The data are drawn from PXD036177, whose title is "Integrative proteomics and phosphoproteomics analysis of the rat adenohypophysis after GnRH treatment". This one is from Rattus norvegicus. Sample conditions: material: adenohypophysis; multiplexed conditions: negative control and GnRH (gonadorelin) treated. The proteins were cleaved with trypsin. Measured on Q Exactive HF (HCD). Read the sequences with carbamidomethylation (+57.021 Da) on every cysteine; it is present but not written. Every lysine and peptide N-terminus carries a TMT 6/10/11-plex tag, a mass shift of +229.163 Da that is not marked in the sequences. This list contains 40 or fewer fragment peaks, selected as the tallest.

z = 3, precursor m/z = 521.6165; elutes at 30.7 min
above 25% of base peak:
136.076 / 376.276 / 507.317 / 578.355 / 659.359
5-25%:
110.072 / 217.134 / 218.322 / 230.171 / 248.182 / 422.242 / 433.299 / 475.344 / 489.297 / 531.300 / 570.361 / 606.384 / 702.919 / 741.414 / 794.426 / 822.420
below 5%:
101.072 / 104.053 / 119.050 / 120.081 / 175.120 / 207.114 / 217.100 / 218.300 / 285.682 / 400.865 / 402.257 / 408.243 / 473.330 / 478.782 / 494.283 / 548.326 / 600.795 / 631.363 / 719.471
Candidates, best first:
1) ATEQYYAMK [99%]
Theoretical neutral mass: 1561.8216 Da
Share of listed intensity explained: 65%
Protein: cAMP-dependent protein kinase catalytic subunit beta (Prkacb, P68182)
Protein's organism: Rattus norvegicus
Neutral mass: 1561.828 Da
Order not fixed by the main ion series: A1-T2
Ions assigned:
136.08 → Y immonium
659.36 → b4
376.28 → y1
578.36 → y3
507.32 → y2
822.42 → b5
230.17 → tag ion
531.30 → b3
741.41 → y4
794.43 → a5
631.36 → a4
402.26 → b2
104.05 → M immonium
101.07 → Q immonium